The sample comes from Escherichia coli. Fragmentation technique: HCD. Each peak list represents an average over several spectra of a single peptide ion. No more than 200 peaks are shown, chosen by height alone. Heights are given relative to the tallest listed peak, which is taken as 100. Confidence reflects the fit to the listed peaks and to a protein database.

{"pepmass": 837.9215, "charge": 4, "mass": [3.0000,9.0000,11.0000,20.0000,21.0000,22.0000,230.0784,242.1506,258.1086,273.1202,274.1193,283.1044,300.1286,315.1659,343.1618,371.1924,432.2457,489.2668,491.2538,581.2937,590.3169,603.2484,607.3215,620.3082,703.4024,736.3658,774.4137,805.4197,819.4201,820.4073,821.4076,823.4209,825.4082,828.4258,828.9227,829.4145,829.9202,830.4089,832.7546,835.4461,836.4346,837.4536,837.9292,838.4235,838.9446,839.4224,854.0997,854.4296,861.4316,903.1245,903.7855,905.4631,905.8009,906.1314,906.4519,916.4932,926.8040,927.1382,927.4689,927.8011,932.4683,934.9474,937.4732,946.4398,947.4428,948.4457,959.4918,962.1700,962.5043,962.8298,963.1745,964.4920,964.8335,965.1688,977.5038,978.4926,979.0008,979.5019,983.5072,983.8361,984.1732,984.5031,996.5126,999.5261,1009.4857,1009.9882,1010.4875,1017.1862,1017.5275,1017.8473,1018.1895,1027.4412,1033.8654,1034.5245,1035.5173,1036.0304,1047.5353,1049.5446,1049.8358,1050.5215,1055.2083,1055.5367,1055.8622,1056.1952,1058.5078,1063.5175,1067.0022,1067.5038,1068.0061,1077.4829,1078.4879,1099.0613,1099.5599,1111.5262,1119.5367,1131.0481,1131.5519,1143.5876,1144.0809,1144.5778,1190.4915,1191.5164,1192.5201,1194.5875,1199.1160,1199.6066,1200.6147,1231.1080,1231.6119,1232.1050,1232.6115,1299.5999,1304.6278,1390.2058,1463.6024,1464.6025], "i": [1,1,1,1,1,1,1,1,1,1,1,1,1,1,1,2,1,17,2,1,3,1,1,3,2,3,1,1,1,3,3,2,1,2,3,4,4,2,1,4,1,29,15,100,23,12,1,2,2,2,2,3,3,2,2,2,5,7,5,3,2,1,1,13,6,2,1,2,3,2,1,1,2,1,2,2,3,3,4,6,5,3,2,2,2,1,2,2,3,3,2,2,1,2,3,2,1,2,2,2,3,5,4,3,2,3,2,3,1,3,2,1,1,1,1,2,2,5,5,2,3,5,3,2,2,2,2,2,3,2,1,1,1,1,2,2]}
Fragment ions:
* 607.3215 = y5
* 736.3658 = y6
* 835.4461 = y7
* 823.4209 = y14^2
* 1009.4857 = y17^2
* 1067.0022 = y18^2
* 1131.0481 = y19^2
* 1231.1080 = y21^2
* 854.0997 = y22^3
* 903.1245 = y23^3
* 926.8040 = y24^3
* 964.4920 = y25^3
* 983.5072 = y26^3
* 1017.1862 = y27^3
* 1055.2083 = y28^3
* 300.1286 = b3
* 979.0008 = b18^2
* 977.5038 = y17-64^2
* 1058.5078 = y18-17^2
* 1099.0613 = y19-64^2
* 1199.1160 = y21-64^2
* 283.1044 = b3-17
* 1063.5175 = b20-17^2
* 837.9292 = precursor^4
* 242.1506 = int GIA
* 273.1202 = int NTG
* 854.4296 = y22^3 13C
* 927.1382 = y24^3 13C
* 927.4689 = y24^3 13C2
* 927.8011 = y24^3 13C3
* 964.8335 = y25^3 13C
* 965.1688 = y25^3 13C2
* 979.5019 = b18^2 13C
* 983.8361 = y26^3 13C
* 984.1732 = y26^3 13C2
* 984.5031 = y26^3 13C3
* 1009.9882 = y17^2 13C
* 1010.4875 = y17^2 13C2
* 1017.5275 = y27^3 13C
* 1017.8473 = y27^3 13C2
* 1018.1895 = y27^3 13C3
* 1055.5367 = y28^3 13C
* 1055.8622 = y28^3 13C2
* 1056.1952 = y28^3 13C3
* 1067.5038 = y18^2 13C
* 1068.0061 = y18^2 13C2
* 1099.5599 = y19-64^2 13C
* 1131.5519 = y19^2 13C
* 1199.6066 = y21-64^2 13C
* 1231.6119 = y21^2 13C
* 1232.1050 = y21^2 13C2
* 1232.6115 = y21^2 13C3
Interpretation: GQNTGIAFVSLKDWADRPGEENKVEAITM[+15.9949]R
Estimated confidence: firm, 99%
PTMs: oxidation on M29; Molecular formula: C144H230N42O48S; Calculated monoisotopic mass: 3347.6568 Da; Explained intensity: 29%; Bond coverage: 16 of 29; From protein: Multidrug efflux pump subunit AcrB (acrB, P31224); Protein positions: 621-650; Organism: Escherichia coli